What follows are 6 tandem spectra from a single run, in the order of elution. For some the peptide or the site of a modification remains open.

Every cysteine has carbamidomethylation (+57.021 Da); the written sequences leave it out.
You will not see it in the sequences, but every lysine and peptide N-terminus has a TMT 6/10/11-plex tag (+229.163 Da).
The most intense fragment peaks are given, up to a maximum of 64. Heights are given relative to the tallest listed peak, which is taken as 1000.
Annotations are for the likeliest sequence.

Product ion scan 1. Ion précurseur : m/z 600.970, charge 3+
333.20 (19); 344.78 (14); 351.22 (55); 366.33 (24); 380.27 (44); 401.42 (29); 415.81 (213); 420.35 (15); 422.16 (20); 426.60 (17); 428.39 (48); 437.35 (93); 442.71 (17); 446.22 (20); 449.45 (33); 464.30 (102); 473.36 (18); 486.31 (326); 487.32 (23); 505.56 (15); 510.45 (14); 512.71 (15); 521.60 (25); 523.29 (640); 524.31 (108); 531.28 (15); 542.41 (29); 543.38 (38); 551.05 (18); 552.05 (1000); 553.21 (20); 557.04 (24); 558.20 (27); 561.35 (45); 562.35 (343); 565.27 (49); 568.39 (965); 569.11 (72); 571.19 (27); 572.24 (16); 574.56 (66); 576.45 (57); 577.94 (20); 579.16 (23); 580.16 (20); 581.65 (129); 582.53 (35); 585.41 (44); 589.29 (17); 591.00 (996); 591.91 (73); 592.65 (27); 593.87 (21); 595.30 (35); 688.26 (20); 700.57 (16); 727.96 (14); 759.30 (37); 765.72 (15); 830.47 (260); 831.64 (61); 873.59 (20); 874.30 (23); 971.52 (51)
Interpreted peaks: 415.81 b7(2+), 437.35 y9-H3PO4(2+), 464.30 b8(2+), 486.31 y9(2+), 523.29 y5, 524.31 y5 M+1, 568.39 precursor-H3PO4(3+), 591.00 b11-H3PO4(2+), 830.47 b7, 831.64 b7 M+1, 874.30 y8, 971.52 y9
Suggested sequence: RGSSAAAPPSS[Phospho]PPPGR
Estimated confidence: 0.95
Explained intensity: 57% | Cleavages seen: 3 of 15 | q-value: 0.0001

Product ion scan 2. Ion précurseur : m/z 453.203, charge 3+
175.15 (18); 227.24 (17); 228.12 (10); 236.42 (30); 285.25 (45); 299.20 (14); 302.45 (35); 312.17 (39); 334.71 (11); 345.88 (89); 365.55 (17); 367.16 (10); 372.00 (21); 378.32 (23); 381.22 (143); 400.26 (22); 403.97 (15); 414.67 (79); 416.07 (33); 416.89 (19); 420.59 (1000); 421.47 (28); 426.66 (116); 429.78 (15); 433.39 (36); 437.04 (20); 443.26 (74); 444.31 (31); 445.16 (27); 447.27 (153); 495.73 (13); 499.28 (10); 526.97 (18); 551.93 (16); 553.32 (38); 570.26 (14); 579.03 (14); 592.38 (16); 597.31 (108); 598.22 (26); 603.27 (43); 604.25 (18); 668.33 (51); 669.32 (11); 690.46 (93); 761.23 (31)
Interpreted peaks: 312.17 y2, 345.88 y5(2+), 378.32 b5(2+), 381.22 y6(2+), 400.26 b2-H3PO4, 420.59 precursor-H3PO4(3+), 443.26 y3, 447.27 precursor-H2O(3+), 597.31 b3, 598.22 b3 M+1, 603.27 y4, 604.25 y4 M+1, 668.33 b4, 669.32 b4 M+1, 690.46 y5, 761.23 y6
Suggested sequence: S[Phospho]TVASCMHR
Estimated confidence: 0.85
Could also be: ST[Phospho]VASCMHR - 0.15
Explained intensity: 71% | Cleavages seen: 5 of 8

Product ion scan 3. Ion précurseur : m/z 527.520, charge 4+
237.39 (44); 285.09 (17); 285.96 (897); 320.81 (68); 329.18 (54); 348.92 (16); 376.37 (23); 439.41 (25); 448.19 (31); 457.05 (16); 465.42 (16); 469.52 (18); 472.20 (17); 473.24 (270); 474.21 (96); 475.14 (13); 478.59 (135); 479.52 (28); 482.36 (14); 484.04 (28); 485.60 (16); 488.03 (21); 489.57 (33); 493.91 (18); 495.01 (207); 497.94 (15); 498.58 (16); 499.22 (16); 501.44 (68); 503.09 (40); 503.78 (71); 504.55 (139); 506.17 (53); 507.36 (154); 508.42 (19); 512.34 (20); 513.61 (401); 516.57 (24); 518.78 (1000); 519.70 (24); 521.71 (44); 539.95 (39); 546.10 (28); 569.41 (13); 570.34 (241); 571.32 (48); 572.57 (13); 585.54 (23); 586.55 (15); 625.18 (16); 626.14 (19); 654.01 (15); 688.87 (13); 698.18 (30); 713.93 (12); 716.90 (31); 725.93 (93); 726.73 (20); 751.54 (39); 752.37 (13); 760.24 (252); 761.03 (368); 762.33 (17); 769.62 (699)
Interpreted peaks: 285.96 y3(2+), 329.18 b4(2+), 376.37 y1, 473.24 y2 or b2, 570.34 y3, 571.32 y3 M+1, 725.93 y13(2+), 760.24 b14-H2O(2+), 769.62 b14(2+)
Suggested sequence: SRSPGTPAGEGSGS[Phospho]PPK
Estimated confidence: 0.60
Could also be: SRS[Phospho]PGTPAGEGSGSPPK - 0.20; SRSPGTPAGEGS[Phospho]GSPPK - 0.10; SRSPGT[Phospho]PAGEGSGSPPK - 0.05

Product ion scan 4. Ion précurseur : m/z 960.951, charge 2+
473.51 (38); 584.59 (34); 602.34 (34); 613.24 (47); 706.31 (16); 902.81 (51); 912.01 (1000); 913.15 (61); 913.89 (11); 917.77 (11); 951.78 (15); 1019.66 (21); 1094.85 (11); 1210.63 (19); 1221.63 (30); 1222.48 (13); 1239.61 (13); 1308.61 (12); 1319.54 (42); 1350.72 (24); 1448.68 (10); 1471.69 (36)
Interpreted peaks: 473.51 y2, 602.34 y3, 613.24 b3, 912.01 precursor-H3PO4(2+), 1019.66 b7-H3PO4, 1210.63 y9-H3PO4, 1308.61 y9, 1319.54 b9, 1350.72 b10-H3PO4
Suggested sequence: MHDSHLS[Phospho]SDEPK
Estimated confidence: 0.40
Could also be: MHDS[Phospho]HLSSDEPK - 0.35; MHDSHLSS[Phospho]DEPK - 0.15

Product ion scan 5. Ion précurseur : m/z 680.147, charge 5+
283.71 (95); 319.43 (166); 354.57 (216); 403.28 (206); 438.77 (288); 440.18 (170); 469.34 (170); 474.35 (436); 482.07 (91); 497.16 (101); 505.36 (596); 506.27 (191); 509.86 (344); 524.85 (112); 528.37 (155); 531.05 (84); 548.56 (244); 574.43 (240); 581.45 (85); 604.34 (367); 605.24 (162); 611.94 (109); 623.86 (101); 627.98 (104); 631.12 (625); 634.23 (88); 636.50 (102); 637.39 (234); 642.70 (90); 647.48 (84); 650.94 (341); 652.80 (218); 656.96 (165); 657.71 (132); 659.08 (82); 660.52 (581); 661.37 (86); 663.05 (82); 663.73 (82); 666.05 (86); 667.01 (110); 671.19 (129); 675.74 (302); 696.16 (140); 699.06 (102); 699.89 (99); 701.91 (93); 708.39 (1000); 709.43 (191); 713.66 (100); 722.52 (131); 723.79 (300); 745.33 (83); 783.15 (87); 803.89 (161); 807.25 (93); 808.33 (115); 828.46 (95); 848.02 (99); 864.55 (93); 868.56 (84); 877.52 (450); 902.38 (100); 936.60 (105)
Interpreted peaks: 469.34 b3, 505.36 y2, 506.27 y2 M+1, 509.86 b10(2+), 604.34 y3, 605.24 y3 M+1, 637.39 b5, 660.52 precursor-H3PO4(5+), 708.39 b6, 709.43 b6 M+1, 722.52 y11(2+) or b14(2+), 877.52 y15(2+)
Suggested sequence: APAPAAPAAAEPQAEAPAAAASSEQS[Phospho]VAVKE
Estimated confidence: 0.50
Could also be: APAPAAPAAAEPQAEAPAAAASS[Phospho]EQSVAVKE - 0.20; APAPAAPAAAEPQAEAPAAAAS[Phospho]SEQSVAVKE - 0.20

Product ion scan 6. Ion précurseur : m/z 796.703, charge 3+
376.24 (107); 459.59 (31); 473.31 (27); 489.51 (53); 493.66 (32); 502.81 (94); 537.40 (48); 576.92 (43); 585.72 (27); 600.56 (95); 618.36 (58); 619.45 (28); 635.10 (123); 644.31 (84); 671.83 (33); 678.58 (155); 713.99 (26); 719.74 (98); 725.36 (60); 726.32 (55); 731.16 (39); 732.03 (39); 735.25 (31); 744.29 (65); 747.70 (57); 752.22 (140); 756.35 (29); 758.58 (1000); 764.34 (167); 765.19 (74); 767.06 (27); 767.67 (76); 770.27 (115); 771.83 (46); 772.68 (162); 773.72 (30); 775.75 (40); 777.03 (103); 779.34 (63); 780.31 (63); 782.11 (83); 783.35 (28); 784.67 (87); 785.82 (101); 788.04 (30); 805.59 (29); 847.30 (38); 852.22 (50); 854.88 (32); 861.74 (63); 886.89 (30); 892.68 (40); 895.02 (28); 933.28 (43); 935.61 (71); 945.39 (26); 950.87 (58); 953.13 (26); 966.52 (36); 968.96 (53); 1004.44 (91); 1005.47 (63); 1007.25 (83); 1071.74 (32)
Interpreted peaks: 376.24 y1, 502.81 y6(2+), 618.36 y3, 619.45 y3 M+1, 678.58 y9(2+), 764.34 precursor-H3PO4(3+), 772.68 b12-H3PO4(2+), 779.34 b5, 1004.44 y6, 1005.47 y6 M+1, 1007.25 b15(2+)
Suggested sequence: LDHALSS[Phospho]PSS[Phospho]PCEEIK
Estimated confidence: 0.65
Could also be: LDHALS[Phospho]SPSS[Phospho]PCEEIK - 0.10; LDHALSS[Phospho]PS[Phospho]SPCEEIK - 0.10; LDHALSSPS[Phospho]S[Phospho]PCEEIK - 0.10

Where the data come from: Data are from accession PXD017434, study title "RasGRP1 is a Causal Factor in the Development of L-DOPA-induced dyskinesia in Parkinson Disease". The origin of the sample is Mus musculus. Striatum lysed in RIPA, acetone precipitated, reduced/alkylated, trypsin digested, TMT labelled and pooled; phosphopeptides enriched with Fe-NTA; nanoLC on PepMap C18 (240 min gradient), Orbitrap Fusion SPS-MS3. Sample details: material: striatum; treatment: L-DOPA; extract: phosphopeptide enrichment (Fe-NTA). Peptides were produced with trypsin as the protease. Acquisition: CID on Orbitrap Fusion. The fragment scans are low resolution (about ±0.5 m/z).